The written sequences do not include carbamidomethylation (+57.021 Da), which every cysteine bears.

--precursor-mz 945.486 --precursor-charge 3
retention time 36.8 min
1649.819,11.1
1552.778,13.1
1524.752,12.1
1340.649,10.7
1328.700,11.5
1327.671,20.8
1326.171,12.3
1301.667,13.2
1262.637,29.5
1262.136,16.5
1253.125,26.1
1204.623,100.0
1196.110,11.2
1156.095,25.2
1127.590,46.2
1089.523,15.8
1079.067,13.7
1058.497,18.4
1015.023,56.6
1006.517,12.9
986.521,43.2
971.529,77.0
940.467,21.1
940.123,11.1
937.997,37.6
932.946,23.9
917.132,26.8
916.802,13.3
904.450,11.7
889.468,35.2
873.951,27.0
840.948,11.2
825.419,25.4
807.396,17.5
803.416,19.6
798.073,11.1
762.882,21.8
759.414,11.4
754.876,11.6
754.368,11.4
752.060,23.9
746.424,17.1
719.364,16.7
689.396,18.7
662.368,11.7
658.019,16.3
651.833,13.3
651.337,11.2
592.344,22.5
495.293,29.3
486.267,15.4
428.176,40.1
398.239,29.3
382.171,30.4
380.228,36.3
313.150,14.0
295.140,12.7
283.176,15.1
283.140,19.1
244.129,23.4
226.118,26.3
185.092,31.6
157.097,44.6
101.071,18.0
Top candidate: SGGQPPPGQPKGPPPPGQPKNGGQPPPGQP (0.90)
Chemical formula: C125H192N38O38
Bonds covered: 9 of 29
Neutral mass: 2833.436 Da
Order not shown by the fragments: S1-P5, P7-G8, P10-G12, P15-G17, Q18-G28, Q29-P30
Assignments:
m/z 244.129: y2
m/z 1301.667: y13
m/z 651.337: y13 2+
m/z 1552.778: y16
m/z 1649.819: y17
m/z 825.419: y17 2+
m/z 873.951: y18 2+
m/z 1015.023: y21 2+
m/z 1079.067: y22 2+
m/z 1156.095: y24 2+
m/z 1204.623: y25 2+
m/z 226.118: y2-H2O
m/z 283.140: y3-H2O
m/z 1006.517: y21-NH3 2+
m/z 1196.110: y25-NH3 2+
m/z 283.176: int(PKG)
m/z 380.228: int(PKGP)
m/z 101.071: immonium Q
m/z 651.833: y13 2+ 13C

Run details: Organism(s): Homo sapiens. Fragmentation = HCD.